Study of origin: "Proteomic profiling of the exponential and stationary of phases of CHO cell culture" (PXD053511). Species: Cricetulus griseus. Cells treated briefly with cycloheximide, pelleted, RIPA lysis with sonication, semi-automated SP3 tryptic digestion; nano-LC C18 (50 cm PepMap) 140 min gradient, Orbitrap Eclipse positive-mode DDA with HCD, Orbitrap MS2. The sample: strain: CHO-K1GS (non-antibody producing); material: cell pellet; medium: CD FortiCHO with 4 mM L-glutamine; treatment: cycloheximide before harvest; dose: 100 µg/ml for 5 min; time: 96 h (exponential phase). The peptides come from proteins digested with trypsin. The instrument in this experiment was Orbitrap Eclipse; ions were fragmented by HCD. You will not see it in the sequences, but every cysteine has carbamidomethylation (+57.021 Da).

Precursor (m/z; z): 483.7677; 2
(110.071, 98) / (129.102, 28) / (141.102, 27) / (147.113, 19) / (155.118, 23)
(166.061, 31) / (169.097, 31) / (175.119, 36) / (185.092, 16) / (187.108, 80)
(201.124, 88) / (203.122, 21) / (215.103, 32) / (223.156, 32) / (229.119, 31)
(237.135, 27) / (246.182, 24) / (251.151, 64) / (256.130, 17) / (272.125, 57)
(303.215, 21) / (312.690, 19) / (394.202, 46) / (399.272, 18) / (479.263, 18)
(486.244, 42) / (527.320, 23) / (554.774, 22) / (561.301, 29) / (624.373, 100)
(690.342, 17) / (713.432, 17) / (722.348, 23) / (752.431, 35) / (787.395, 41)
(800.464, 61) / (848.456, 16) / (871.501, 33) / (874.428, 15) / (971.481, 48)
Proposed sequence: DVGAPPPVSK
Estimated probability: 99%
Modifications: none
Elemental formula: C43H71N11O14
Calculated monoisotopic mass: 965.5182 Da
Error: +2.7 ppm
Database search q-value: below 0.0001
Ions assigned:
(110.071, 98) "unassigned" / (129.102, 28) "y(1)-18" / (141.102, 27) "unassigned" / (147.113, 19) "y(1)" / (155.118, 23) "unassigned"
(166.061, 31) "unassigned" / (169.097, 31) "unassigned" / (175.119, 36) "unassigned" / (185.092, 16) "unassigned" / (187.108, 80) "a(2)"
(201.124, 88) "unassigned" / (203.122, 21) "unassigned" / (215.103, 32) "b(2)" / (223.156, 32) "unassigned" / (229.119, 31) "unassigned"
(237.135, 27) "unassigned" / (246.182, 24) "unassigned" / (251.151, 64) "unassigned" / (256.130, 17) "unassigned" / (272.125, 57) "b(3)"
(303.215, 21) "unassigned" / (312.690, 19) "y(6)^2" / (394.202, 46) "unassigned" / (399.272, 18) "unassigned" / (479.263, 18) "unassigned"
(486.244, 42) "unassigned" / (527.320, 23) "y(5)" / (554.774, 22) "unassigned" / (561.301, 29) "unassigned" / (624.373, 100) "y(6)"
(690.342, 17) "unassigned" / (713.432, 17) "unassigned" / (722.348, 23) "unassigned" / (752.431, 35) "y(8)" / (787.395, 41) "unassigned"
(800.464, 61) "unassigned" / (848.456, 16) "unassigned" / (871.501, 33) "unassigned" / (874.428, 15) "unassigned" / (971.481, 48) "unassigned"
Apparently also in the isolation window: DLLHPSPEEEKR (3+), giving y(1) 175.119, b(2) 229.119, y(2) 303.215, b(4) 479.263, y(4) 561.301, y(5) 690.342, y(6) 787.395, y(7) 874.428, y(8) 971.481